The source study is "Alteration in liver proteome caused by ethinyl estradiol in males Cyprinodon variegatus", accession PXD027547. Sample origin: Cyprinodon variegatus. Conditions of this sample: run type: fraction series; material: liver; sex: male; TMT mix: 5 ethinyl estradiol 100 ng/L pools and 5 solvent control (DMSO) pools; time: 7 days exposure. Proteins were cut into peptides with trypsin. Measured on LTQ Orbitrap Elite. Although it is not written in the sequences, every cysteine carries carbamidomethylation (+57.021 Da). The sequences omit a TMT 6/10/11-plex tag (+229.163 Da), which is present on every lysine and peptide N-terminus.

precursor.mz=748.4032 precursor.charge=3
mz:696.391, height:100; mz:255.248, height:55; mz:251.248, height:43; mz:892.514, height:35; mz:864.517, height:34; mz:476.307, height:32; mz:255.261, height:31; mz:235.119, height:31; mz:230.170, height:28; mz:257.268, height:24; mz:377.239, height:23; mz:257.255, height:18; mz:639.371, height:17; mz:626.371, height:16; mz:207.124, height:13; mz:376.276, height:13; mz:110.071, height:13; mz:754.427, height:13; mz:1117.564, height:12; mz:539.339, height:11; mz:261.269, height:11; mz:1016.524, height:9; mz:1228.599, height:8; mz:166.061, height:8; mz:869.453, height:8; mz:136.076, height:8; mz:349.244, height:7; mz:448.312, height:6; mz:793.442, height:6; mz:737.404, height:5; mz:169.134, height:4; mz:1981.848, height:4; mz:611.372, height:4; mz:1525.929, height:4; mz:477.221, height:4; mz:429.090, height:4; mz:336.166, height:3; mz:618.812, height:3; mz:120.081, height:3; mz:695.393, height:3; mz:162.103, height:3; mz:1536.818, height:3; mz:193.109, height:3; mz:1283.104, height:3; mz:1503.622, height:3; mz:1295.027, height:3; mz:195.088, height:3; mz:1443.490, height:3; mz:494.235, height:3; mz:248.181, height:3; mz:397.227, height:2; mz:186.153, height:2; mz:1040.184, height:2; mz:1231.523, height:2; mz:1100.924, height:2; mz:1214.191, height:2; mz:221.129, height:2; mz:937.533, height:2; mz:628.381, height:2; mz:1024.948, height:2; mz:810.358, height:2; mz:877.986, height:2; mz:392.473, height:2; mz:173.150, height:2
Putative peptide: FVYGPVPHTFDQSYK [very strong, 99%]
Theoretical neutral mass: 2242.1828 Da; Error: +2.2 ppm; Backbone bonds with an ion: 13 of 14; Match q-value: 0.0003; From protein: Cytochrome c oxidase subunit 4 (A0A3Q2EFQ3); Protein positions: 124-138; Taxon: Cyprinodon variegatus; Stretches of unproven order: P7-H8
Identified fragments: 696.391 -> b4 | 892.514 -> b6 | 864.517 -> a6 | 476.307 -> b2 | 235.119 -> int(PH) | 230.170 -> intact tag | 377.239 -> b1 | 639.371 -> b3 | 626.371 -> y3 | 207.124 -> int(PH-CO) | 376.276 -> y1 | 110.071 -> Imm-H | 754.427 -> y4 | 1117.564 -> y7 | 539.339 -> y2 | 1016.524 -> y6 | 869.453 -> y5 | 136.076 -> Imm-Y | 349.244 -> a1 | 448.312 -> a2 | 793.442 -> b5 | 737.404 -> y4-NH3 | 611.372 -> a3 | 336.166 -> int(PHT) | 618.812 -> y8-H2O 2+ | 120.081 -> Imm-F